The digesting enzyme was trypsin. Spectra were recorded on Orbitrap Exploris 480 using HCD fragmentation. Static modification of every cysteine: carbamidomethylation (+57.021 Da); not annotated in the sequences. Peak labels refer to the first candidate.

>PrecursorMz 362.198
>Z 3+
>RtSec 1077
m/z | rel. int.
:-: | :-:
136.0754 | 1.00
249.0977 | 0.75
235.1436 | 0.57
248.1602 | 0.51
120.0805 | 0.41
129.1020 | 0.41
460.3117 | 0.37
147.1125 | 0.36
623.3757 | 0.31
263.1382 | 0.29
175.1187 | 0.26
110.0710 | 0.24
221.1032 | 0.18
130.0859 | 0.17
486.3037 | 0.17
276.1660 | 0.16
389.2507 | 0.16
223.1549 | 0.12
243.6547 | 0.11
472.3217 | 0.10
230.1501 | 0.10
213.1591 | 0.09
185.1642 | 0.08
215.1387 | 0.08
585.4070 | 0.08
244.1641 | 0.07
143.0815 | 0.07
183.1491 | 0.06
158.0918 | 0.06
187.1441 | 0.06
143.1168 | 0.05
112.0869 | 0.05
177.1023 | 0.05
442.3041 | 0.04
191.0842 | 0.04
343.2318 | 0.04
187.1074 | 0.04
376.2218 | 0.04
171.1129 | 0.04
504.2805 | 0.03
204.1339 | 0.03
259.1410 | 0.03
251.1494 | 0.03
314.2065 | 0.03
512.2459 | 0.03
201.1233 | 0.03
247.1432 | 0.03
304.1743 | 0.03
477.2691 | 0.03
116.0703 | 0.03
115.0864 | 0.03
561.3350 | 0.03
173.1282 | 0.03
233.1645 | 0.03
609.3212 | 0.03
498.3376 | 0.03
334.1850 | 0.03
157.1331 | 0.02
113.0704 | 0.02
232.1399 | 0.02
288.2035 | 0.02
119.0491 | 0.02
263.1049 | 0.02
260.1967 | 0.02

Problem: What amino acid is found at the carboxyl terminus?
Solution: Residue: arginine (R).

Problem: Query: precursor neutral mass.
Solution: Applying (m/z − 1.00728) × 3 yields 1083.572 Da.

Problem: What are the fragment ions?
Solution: y1 at 175.1187; y2 at 276.1660; y3 at 389.2507; y4 at 486.3037; y4(2+) at 243.6547; b4 at 512.2459; y1-17 at 158.0918; y2-17 at 259.1410; y4-17(2+) at 235.1436; Imm-R-17 at 112.0869; Imm-Y at 136.0754

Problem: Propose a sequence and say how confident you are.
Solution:
- KYGYSPITR | 99%

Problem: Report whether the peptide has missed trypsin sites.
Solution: Missed cleavages: 1; C-terminal to K1.

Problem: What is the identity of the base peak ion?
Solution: At m/z 136.0754 the ion is Imm-Y, which denotes the immonium ion of tyrosine.